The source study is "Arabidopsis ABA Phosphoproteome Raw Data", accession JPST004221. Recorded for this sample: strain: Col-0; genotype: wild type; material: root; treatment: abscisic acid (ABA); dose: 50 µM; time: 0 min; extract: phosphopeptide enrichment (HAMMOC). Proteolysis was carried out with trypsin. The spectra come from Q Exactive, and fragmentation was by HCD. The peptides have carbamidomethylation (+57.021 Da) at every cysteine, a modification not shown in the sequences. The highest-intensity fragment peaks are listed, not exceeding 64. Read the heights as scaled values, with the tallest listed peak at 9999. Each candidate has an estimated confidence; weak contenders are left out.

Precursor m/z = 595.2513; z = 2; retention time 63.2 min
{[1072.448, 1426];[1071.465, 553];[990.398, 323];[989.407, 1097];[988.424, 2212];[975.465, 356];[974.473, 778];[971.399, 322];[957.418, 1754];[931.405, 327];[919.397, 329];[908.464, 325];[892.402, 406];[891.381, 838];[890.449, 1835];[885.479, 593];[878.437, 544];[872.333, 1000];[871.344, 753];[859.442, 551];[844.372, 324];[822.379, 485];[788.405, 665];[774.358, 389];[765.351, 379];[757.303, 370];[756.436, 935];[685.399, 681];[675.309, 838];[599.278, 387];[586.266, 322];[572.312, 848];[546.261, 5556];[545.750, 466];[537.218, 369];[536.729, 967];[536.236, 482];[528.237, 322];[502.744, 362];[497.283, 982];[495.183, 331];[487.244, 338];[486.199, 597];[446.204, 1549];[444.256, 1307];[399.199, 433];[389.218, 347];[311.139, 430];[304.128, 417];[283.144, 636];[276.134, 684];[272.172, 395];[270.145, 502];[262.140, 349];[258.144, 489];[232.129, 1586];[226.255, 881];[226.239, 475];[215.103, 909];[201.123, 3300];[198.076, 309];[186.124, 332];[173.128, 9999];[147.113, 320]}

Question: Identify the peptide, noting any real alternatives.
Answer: SIS[+79.9663]FFEHDK, 0.99

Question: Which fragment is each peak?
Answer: 173.13 -> a2+ | 546.26 -> precursor-H3PO4++ | 201.12 -> b2+ | 446.20 -> y7-H3PO4++ | 675.31 -> y5+ | 270.15 -> b3-H3PO4+ | 822.38 -> y6+ | 399.20 -> y3+ | 502.74 -> y8-H3PO4++ | 262.14 -> y2+ | 528.24 -> y4+ | 147.11 -> y1+

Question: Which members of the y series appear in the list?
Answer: y1, y2, y3, y4, y5 and y6.

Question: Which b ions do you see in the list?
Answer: b2.

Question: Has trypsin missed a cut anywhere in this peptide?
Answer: It has none.